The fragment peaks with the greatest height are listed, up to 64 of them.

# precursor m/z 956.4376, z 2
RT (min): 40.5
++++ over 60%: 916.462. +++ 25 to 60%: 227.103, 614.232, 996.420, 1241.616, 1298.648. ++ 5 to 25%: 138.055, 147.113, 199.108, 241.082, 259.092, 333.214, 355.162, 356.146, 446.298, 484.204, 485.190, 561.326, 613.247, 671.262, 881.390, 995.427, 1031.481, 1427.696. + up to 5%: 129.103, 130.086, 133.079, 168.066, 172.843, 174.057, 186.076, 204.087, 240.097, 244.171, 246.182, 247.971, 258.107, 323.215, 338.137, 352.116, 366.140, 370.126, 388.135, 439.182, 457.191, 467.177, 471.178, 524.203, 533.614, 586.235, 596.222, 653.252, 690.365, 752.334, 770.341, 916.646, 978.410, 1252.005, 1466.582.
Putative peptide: PEQ[Deamidated]EEGPLDPEEDLSVK (99%)
Mods: deamidation on Q3
Theoretical neutral mass: 1910.8633 Da
Source protein: Protocadherin-12 (PCDH12, Q9NPG4)
Measured neutral mass: 1910.861 Da
Stretches of unproven order: P1-E2, G6-L8, P10-E11
Matched peaks:
m/z 916.462: y8
m/z 996.420: b9
m/z 614.232: b5
m/z 227.103: b2
m/z 1298.648: y12
m/z 356.146: b3
m/z 485.190: b4
m/z 446.298: y4
m/z 1031.481: y9
m/z 333.214: y3
m/z 881.390: b8
m/z 561.326: y5
m/z 147.113: y1
m/z 199.108: a2
m/z 1427.696: y13
m/z 241.082: int. EQ[Deamidated]-H2O
m/z 259.092: int. EQ[Deamidated]
m/z 596.222: b5-H2O
m/z 978.410: b9-H2O
m/z 467.177: b4-H2O
m/z 130.086: y1-NH3
m/z 1466.582: b13
m/z 690.365: y6
m/z 246.182: y2
m/z 586.235: a5
m/z 129.103: y1-H2O
m/z 370.126: int. EQ[Deamidated]E-H2O
m/z 388.135: int. EQ[Deamidated]E
m/z 338.137: b3-H2O
m/z 457.191: a4

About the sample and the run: The sample was sourced from Homo sapiens. The fragments were produced by HCD.